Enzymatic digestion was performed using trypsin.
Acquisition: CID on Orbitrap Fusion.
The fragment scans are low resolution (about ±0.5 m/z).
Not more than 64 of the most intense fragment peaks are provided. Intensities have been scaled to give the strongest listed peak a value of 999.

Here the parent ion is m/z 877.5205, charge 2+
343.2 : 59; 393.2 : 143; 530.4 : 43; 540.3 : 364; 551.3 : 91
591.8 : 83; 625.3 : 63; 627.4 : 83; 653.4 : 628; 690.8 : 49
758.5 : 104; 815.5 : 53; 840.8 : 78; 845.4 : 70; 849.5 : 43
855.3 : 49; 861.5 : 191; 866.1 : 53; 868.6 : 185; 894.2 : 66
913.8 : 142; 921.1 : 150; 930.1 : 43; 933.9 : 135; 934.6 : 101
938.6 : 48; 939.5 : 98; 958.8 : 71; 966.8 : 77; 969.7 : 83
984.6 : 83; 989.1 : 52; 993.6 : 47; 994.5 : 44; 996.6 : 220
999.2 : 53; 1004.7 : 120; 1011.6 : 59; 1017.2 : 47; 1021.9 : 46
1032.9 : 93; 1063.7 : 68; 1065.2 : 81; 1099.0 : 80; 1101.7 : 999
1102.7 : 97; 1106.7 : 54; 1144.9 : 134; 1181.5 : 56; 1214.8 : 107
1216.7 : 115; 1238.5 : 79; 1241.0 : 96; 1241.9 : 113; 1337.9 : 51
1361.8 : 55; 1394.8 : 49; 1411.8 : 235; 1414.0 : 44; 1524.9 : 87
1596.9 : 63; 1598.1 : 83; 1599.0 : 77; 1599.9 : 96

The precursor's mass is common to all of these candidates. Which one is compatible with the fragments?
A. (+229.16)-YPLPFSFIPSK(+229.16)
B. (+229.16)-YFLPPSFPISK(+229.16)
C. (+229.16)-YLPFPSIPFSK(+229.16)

(+229.16)-YFLPPSFPISK(+229.16), choice B.

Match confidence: probable
What each peak is:
1101.7  y8
653.4  b3
540.3  b2
868.6  p-H2O++
393.2  b1
1004.7  y7
1214.8  y9
934.6  b6
1102.7  y8 isotope
551.3  y8++
1063.7  b7-H2O
625.3  a3
1361.8  y10